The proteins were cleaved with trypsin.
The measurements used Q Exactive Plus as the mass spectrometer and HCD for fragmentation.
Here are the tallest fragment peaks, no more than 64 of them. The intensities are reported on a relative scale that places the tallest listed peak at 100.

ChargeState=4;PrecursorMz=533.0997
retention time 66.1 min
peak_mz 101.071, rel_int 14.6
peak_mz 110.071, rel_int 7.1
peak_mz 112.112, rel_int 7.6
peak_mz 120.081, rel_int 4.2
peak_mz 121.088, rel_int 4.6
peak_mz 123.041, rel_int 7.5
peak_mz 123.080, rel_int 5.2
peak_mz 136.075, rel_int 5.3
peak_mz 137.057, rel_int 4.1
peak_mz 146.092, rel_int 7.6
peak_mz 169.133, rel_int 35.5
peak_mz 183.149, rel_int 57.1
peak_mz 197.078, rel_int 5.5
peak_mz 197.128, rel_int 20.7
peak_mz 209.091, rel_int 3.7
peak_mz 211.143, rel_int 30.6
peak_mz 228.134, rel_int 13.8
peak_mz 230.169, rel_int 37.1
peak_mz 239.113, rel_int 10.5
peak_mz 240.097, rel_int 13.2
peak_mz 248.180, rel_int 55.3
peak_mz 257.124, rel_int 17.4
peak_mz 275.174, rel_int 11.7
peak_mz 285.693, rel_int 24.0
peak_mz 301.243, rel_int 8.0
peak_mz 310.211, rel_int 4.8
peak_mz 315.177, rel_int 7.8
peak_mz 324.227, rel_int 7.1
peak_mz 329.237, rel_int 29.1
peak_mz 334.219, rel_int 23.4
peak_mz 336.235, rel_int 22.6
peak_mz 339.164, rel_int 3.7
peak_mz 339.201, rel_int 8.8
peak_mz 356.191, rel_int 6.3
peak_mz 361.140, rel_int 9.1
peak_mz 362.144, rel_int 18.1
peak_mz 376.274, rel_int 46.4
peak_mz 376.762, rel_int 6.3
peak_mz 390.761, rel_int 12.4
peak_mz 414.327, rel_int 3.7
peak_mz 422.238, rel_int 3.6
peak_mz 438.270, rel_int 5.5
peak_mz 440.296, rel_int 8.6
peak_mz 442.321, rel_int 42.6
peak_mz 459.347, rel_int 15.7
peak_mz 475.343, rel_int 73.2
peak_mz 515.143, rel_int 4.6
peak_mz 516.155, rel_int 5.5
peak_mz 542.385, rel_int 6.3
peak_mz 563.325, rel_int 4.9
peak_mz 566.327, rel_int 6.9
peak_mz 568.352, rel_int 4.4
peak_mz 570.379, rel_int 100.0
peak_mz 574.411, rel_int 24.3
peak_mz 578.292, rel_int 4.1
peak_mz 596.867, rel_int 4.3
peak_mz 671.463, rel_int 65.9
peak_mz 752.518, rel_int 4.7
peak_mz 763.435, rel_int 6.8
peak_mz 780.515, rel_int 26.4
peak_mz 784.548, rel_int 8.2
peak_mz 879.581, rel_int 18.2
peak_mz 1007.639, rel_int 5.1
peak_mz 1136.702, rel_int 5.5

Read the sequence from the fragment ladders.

The 4+ precursor ion, m/z 533.0997, has neutral mass 2128.370 Da.

y series, C-terminal residue first, counted from water plus a proton (19.018):
y1 376.274: +357.256 = K(+229.16)
y2 475.343: +99.069 = V
y3 574.411: +99.068 = V
y4 671.463: +97.052 = P
y5 784.548: +113.085 = L/I
Step from the final y ion to the whole peptide (MH+): 1344.83 = residues not identified by this step

b series | from N-terminus | start H+ (1.007):
b1 329.237: +328.230 = V with the terminal +229.16
b2 442.321: +113.084 = L/I
b3 570.379: +128.058 = Q
b5 780.515: +210.136 = possibly L/I + P (order not shown)
b6 879.581: +99.066 = V
b7 1007.639: +128.058 = Q

Joining the ladders at b 1007.639 and y 784.548: 338.20 = residues not identified by this step

Together the steps give [TMT6plex]-VLQ[210.136]VQ[338.20]LPVVK[TMT6plex], with each open stretch written as its mass. L stands for leucine or isoleucine, which have the same mass.

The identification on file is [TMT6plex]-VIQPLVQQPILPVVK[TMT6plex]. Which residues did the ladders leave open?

210.136: PL, 210.137 by calculation
338.20: QPI, 338.195 by calculation
Calculated mass 2128.375 Da; observed 2128.370 Da.

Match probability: 0.99
Fragment ions: immonium Q = 101.071, internal-PV-CO = 169.133, internal-PL-CO = 183.149, internal-PV = 197.128, internal-PL = 211.143, internal-VQ = 228.134, cleaved tag = 230.169, internal-QQ = 257.124, a1 = 301.243, internal-PLV = 310.211, internal-PIL = 324.227, b1 = 329.237, y4^2 = 336.235, internal-IQP = 339.201, internal-VQQ = 356.191, y1 = 376.274, a2 = 414.327, internal-QPLV = 438.270, b2 = 442.321, y2 = 475.343, a3 = 542.385, internal-PLVQQ = 566.327, b3 = 570.379, y3 = 574.411, y4 = 671.463, a5 = 752.518, b5 = 780.515, y5 = 784.548, b6 = 879.581, b7 = 1007.639